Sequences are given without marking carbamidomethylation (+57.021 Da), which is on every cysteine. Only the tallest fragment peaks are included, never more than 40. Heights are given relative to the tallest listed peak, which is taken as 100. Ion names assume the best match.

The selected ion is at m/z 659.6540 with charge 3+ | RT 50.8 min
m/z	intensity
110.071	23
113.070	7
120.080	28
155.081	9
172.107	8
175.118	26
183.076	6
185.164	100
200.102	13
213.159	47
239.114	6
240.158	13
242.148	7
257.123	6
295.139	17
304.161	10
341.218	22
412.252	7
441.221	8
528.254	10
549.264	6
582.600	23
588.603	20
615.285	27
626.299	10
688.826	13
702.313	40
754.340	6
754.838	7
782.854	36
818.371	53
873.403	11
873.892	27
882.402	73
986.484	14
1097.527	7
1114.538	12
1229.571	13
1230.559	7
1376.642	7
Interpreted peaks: y_1 +R = 175.118, y_8 = 986.484, y_9 +Q = 1114.538, y_10 +D = 1229.571, y_10^2+ = 615.285, y_11 +F = 1376.642, y_11^2+ = 688.826, y_12^2+ +M = 754.340, y_13^2+ +G = 782.854, y_14^2+ +A = 818.371, y_15^2+ +Q = 882.402, y_15^3+ = 588.603, y_16^3+ +I = 626.299, b_2 +VI = 213.159, b_3 +Q = 341.218, b_4 +A = 412.252, y_9-17 = 1097.527, y_9-17^2+ = 549.264, y_15-18^2+ = 873.403, y_15-17^2+ = 873.892, a_2 = 185.164, internal-IQ = 242.148, internal-QAG = 257.123, Imm-H = 110.071, Imm-F = 120.080, y_12^2+ M+1 = 754.838
Top candidate: VIQAGMFDQKSSSHERR at M+1
Est. probability: 65%
Alternative assignments: something else (confidence 35%)
Precursor neutral mass: 1975.940 Da (M+1 peak)

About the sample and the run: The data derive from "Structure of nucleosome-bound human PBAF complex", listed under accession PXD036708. The sample material stems from Homo sapiens. Experimental condition: strain: Expi293F; material: purified recombinant PBAF complex bound to acetylated nucleosome; treatment: DSS cross-linking with ADP-BeF3. Enzyme: trypsin. How were the spectra acquired? On Q Exactive, using HCD.